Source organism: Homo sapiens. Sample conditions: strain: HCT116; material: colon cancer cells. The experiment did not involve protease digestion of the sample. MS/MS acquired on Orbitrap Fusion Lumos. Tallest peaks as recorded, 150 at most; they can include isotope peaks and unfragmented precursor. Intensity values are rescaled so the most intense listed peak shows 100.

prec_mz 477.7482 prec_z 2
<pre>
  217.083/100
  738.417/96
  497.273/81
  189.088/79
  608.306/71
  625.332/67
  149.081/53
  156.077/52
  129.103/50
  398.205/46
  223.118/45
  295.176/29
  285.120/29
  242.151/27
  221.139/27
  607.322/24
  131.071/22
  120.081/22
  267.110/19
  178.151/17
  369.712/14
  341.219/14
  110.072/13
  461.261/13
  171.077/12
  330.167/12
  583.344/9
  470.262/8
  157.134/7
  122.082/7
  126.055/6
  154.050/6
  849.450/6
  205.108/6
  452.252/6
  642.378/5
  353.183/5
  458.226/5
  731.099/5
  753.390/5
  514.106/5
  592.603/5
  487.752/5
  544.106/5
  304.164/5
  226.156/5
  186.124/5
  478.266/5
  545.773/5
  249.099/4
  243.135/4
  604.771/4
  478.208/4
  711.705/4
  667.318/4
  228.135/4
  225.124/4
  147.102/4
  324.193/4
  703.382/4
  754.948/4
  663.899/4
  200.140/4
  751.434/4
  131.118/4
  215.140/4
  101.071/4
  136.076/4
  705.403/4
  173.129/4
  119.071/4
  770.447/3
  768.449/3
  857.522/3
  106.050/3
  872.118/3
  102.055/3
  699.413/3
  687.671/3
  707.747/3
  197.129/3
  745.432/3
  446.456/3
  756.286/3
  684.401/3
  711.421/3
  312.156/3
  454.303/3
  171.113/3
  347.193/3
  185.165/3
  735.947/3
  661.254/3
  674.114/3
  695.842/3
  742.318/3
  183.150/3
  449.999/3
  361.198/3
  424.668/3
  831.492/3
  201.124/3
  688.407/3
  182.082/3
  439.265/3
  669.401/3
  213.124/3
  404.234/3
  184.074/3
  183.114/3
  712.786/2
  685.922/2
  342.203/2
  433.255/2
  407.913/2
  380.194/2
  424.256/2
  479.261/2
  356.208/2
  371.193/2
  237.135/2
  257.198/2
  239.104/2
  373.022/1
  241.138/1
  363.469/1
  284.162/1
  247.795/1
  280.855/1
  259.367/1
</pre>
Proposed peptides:
* SEIQVLEH (prob. 99%)
Theoretical neutral mass: 953.4818 Da; Explained intensity: 59%; Cleavages seen: 6 of 7; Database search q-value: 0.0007
Peak annotations: y1 at 156.08 | y2 at 285.12 | y3 at 398.21 | y4 at 497.27 | y5 at 625.33 | y6 at 738.42 | y6²⁺ at 369.71 | b2 at 217.08 | b3 at 330.17 | b4 at 458.23 | y2-H2O at 267.11 | y3-H2O at 380.19 | y4-H2O at 479.26 | y5-H2O at 607.32 | y5-NH3 at 608.31 | y5-H2O²⁺ at 304.16 | y6-NH3²⁺ at 361.20 | y7-H2O at 849.45 | b3-H2O at 312.16 | a2 at 189.09 | QV-CO internal at 200.14 | EI-CO internal at 215.14 | EI-H2O internal at 225.12 | QV internal at 228.14 | IQ internal at 242.15 | EI internal at 243.14 | VLE-H2O internal at 324.19 | IQV internal at 341.22 | VLE internal at 342.20 | EIQ-H2O internal at 353.18 | EIQ internal at 371.19 | IQVL internal at 454.30 | EIQV internal at 470.26 | immonium Q at 101.07 | immonium E at 102.06 | immonium H at 110.07